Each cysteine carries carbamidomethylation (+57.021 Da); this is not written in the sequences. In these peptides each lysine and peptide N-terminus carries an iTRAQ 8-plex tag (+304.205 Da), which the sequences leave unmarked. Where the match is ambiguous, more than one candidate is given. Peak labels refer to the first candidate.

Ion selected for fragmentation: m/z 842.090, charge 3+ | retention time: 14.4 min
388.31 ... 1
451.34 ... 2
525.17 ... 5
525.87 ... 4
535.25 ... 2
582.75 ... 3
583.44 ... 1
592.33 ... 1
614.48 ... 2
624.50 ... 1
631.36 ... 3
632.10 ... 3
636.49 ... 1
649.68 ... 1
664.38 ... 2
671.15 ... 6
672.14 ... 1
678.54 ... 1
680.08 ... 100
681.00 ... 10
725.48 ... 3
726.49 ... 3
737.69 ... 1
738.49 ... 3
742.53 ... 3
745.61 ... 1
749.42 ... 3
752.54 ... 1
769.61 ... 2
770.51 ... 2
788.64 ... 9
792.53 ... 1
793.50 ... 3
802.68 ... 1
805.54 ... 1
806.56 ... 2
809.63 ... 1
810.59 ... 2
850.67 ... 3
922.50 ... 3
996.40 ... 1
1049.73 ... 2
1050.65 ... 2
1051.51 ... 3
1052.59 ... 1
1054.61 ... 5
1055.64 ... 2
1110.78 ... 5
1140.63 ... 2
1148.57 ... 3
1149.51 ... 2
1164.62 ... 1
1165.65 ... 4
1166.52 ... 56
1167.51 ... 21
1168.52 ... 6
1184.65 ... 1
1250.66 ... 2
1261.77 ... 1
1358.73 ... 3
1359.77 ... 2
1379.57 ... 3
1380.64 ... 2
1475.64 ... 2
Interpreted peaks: 749.42 [y(4)]; 850.67 [y(5)]; 1049.73 [y(7)]; 582.75 [y(8)^2]; 631.36 [y(9)^2]; 1358.73 [y(10)]; 680.08 [y(10)^2]; 793.50 [b(4)]; 922.50 [b(5)]; 1051.51 [b(6)]; 1166.52 [b(7)]; 738.49 [b(10)^2]; 1148.57 [b(7)-H2O]; 1052.59 [b(6)+i]; 1149.51 [b(7)-H2O+i]; 1167.51 [b(7)+i]; 1359.77 [y(10)+i]
Rank 1: TEEEEEDPPDAQTAAKR
Match probability: 0.99
Monoisotopic mass: 2523.2550 Da
Matched intensity: 65%
Cleavages seen: 9 of 16
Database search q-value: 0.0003
Protein match: Regulator of G-protein signaling 10 (Rgs10, P49806)
Location: 158-174
Order not fixed by the main ion series: T1-E4, A11-Q12, A14-R17

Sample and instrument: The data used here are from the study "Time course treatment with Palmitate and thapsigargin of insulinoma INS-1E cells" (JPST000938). The sample originates from Rattus rattus. Conditions of this sample: material: INS-1E insulinoma cells; strain: INS-1E. For digestion, trypsin was used. These are CID spectra acquired on LTQ Orbitrap Velos. Fragments were measured at unit resolution, so match them within 0.5 m/z.